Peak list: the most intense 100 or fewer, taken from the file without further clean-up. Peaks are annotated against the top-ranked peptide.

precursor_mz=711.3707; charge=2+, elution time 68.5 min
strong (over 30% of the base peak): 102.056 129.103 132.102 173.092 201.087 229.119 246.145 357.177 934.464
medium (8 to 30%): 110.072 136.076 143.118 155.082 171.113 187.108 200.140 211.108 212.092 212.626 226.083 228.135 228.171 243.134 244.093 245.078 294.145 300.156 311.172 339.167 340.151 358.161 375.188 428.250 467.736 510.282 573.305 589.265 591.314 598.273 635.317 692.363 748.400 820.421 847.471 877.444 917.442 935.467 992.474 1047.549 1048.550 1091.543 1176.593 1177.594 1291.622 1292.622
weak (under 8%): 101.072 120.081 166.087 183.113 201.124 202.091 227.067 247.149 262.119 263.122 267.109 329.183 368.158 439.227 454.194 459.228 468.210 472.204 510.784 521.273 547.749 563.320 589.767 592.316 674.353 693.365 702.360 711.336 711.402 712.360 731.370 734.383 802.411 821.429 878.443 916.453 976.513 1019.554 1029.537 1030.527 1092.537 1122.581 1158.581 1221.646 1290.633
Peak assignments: y1 = 132.102 | y2 = 246.145 | y3 = 375.188 | y10 = 1122.581 | y11 = 1221.646 | b2 = 201.087 | b3 = 300.156 | b4 = 428.250 | b5 = 591.314 | b6 = 692.363 | b7 = 820.421 | b8 = 877.444 | b8++ = 439.227 | b9 = 934.464 | b9++ = 467.736 | b10 = 1047.549 | b11 = 1176.593 | b12 = 1290.633 | y2-H2O = 228.135 | y2-NH3 = 229.119 | y3-H2O = 357.177 | y3-NH3 = 358.161 | b5-H2O = 573.305 | b6-H2O = 674.353 | b7-H2O = 802.411 | b9-H2O = 916.453 | b9-NH3 = 917.442 | b9-NH3++ = 459.228 | b10-H2O = 1029.537 | b10-NH3 = 1030.527 | b11-H2O = 1158.581 | a2 = 173.092 | a5 = 563.320 | a10 = 1019.554 | prec-H2O++ = 702.360 | int(GL-CO) = 143.118 | int(GL) = 171.113 | int(EN-H2O) = 226.083 | int(VK) = 228.171 | int(LE) = 243.134 | int(EN) = 244.093 | int(KYTQ) = 521.273 | Q immonium = 101.072 | E immonium = 102.056 | Y immonium = 136.076 | b2 iso1 = 202.091 | y2 iso1 = 247.149 | b5 iso1 = 592.316 | b6 iso1 = 693.365 | b7 iso1 = 821.429 | b8 iso1 = 878.443 | b9 iso1 = 935.467 | b10 iso1 = 1048.550 | b11 iso1 = 1177.594
Rank 1: AEVKYTQGGLENL
ID confidence: 99%
Mods: none
Elemental formula: C62H100N16O22
Theoretical neutral mass: 1420.7198 Da
Organism: Homo sapiens
Neutral mass: 1420.727 Da
Order taken from the database: A1-E2

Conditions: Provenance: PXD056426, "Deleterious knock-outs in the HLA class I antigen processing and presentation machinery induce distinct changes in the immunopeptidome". The specimen is from Homo sapiens. The sample: strain: HAP1; material: cultured cells; extract: HLA class I immunopeptides (W6/32 immunoprecipitation). No enzymatic digestion preceded the measurement of these peptides. Data were collected with HCD fragmentation on Q Exactive HF.